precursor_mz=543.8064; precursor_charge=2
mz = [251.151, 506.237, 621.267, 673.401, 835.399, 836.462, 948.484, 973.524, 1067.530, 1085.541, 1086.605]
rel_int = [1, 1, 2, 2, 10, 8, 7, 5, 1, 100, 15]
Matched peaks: 673.401 [y5], 836.462 [y6], 973.524 [y7], 251.151 [b2], 1086.605 [precursor]
Peptide call: LHYAK(hib)NVR (35%)
Observed mass: 1085.598 Da

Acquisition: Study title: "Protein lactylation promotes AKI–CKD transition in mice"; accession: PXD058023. This sample is of Mus musculus origin. Proteins were digested with trypsin. Mass spectrometer used: timsTOF Pro. Fragments with a clear isotope pattern were recalculated as singly charged ions.